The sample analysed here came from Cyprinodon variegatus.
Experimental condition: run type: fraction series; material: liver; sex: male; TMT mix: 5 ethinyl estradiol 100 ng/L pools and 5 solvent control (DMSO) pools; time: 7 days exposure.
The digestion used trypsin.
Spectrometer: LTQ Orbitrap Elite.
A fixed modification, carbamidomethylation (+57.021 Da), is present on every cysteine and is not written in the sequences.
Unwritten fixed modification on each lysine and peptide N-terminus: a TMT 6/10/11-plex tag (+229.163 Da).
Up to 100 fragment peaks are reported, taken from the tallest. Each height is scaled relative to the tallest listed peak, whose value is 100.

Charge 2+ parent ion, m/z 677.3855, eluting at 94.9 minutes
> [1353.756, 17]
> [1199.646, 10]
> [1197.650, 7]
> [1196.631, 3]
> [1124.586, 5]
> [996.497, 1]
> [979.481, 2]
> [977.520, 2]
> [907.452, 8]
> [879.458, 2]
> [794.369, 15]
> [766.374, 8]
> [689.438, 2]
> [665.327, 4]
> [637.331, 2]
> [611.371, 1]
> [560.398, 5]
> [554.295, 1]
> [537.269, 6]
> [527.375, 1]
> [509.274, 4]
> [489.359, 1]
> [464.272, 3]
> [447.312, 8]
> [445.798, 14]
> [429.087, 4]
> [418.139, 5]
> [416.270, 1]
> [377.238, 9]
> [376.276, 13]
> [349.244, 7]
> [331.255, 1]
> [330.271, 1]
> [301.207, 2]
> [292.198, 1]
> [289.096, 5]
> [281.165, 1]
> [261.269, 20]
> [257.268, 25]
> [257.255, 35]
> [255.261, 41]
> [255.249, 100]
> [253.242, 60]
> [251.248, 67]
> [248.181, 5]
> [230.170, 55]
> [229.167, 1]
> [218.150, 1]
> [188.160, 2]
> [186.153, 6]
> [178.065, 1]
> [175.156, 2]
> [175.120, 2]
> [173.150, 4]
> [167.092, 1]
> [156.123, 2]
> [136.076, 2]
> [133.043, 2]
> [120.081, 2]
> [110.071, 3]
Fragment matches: y1 376.276, y2 447.312, y3 560.398, y4 689.438, y6 977.520, b1 377.238, b2 537.269, b3 665.327, b4 794.369, b5 907.452, a1 349.244, a2 509.274, a3 637.331, a4 766.374, a5 879.458, precursor 1353.756, immonium F 120.081, immonium C(cam) 133.043, cleaved tag 230.170
Matches:
1. FCQELAK, highly likely
Calculated mass: 1352.7528 Da | Precursor error: +2.7 ppm | Protein: Beta-ureidopropionase (A0A3Q2FY25) | Protein's organism: Cyprinodon variegatus | Measured neutral mass: 1352.756 Da